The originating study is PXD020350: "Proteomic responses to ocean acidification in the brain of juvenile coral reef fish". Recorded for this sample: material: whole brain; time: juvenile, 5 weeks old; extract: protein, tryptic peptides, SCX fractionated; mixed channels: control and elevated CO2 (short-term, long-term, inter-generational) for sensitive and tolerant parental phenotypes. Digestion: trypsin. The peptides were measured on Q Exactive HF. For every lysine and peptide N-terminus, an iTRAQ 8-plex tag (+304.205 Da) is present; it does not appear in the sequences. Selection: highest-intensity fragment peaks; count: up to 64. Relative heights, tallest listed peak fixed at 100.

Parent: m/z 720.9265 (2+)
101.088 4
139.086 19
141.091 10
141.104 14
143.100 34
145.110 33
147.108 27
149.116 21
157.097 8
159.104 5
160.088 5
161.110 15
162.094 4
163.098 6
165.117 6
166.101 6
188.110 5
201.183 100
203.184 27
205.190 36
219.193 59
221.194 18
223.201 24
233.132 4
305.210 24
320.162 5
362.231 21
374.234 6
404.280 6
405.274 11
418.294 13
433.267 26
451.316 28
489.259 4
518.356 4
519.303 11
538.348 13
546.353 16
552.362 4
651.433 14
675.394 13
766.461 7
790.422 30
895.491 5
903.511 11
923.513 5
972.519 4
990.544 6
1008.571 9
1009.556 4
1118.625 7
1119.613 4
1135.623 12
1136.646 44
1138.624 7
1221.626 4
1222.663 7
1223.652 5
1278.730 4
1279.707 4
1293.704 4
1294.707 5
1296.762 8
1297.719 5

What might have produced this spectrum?
GALEDISK (secure)

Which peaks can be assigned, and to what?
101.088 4 ?
139.086 19 ?
141.091 10 ?
141.104 14 ?
143.100 34 ?
145.110 33 ?
147.108 27 ?
149.116 21 ?
157.097 8 ?
159.104 5 ?
160.088 5 ?
161.110 15 ?
162.094 4 ?
163.098 6 ?
165.117 6 ?
166.101 6 ?
188.110 5 ?
201.183 100 ?
203.184 27 ?
205.190 36 ?
219.193 59 ?
221.194 18 ?
223.201 24 ?
233.132 4 ?
305.210 24 intact tag
320.162 5 ?
362.231 21 b1
374.234 6 ?
404.280 6 ?
405.274 11 a2
418.294 13 ?
433.267 26 b2
451.316 28 y1
489.259 4 ?
518.356 4 a3
519.303 11 ?
538.348 13 y2
546.353 16 b3
552.362 4 ?
651.433 14 y3
675.394 13 b4
766.461 7 y4
790.422 30 b5
895.491 5 y5
903.511 11 b6
923.513 5 ?
972.519 4 b7-H2O
990.544 6 b7
1008.571 9 y6
1009.556 4 ?
1118.625 7 ?
1119.613 4 ?
1135.623 12 ?
1136.646 44 ?
1138.624 7 ?
1221.626 4 ?
1222.663 7 ?
1223.652 5 ?
1278.730 4 ?
1279.707 4 ?
1293.704 4 ?
1294.707 5 ?
1296.762 8 ?
1297.719 5 ?

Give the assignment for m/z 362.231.
That's b1 at m/z 362.231, in other words the first residue (G), charge 1+.

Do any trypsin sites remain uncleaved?
It has none.

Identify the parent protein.
Aspartate aminotransferase (A0A3Q1GDW7), residues 191 to 198.